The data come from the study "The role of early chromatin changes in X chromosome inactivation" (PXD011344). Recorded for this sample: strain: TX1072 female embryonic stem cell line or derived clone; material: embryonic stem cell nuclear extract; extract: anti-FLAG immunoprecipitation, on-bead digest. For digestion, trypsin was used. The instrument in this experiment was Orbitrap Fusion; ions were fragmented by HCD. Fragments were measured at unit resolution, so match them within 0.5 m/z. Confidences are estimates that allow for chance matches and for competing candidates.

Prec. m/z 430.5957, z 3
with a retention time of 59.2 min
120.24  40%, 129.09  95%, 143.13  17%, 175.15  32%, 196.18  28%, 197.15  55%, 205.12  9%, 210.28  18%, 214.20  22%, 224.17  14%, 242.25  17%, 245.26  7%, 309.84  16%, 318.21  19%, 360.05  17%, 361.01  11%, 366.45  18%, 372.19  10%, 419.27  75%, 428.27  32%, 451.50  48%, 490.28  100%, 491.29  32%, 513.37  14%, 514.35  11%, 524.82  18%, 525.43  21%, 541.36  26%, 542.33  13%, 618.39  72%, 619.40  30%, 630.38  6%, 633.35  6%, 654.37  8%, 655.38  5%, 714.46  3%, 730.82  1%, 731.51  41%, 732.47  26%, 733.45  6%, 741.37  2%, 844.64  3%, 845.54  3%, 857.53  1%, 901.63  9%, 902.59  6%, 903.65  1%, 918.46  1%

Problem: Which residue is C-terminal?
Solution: Residue: arginine (R).

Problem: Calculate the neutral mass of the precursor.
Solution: A neutral mass of 1288.765 Da follows from (m/z − 1.00728) × 3.

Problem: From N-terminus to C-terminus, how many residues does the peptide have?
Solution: The peptide has 11 residues.

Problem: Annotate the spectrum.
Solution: y1 (175.15) | y3 (419.27) | y3²⁺ (210.28) | y4 (490.28) | y5 (618.39) | y5²⁺ (309.84) | y6 (731.51) | y6²⁺ (366.45) | y7 (844.64) | y8 (901.63) | y8²⁺ (451.50) | y9²⁺ (524.82) | b2 (242.25) | y6-NH3 (714.46) | b2-H2O (224.17) | b3-NH3 (372.19) | b4-H2O (428.27) | b5-H2O (541.36) | b6-H2O (654.37) | a2 (214.20) | imm(F) (120.24) | y4 iso1 (491.29) | y5 iso1 (619.40) | y8 iso1 (902.59)

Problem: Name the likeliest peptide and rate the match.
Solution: QIFGILKAPFR
ID confidence: 99%

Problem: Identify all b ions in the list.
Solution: b2.

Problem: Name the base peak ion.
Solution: Identity of m/z 490.28: y4 - the last 4 residues (APFR), charge 1+.

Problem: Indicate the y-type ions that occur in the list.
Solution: y1, y3, y4, y5, y6, y7, y8 and y9.

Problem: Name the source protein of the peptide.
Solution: Inositol 1,4,5-trisphosphate-gated calcium channel ITPR3 (Itpr3, P70227), residues 517 to 527.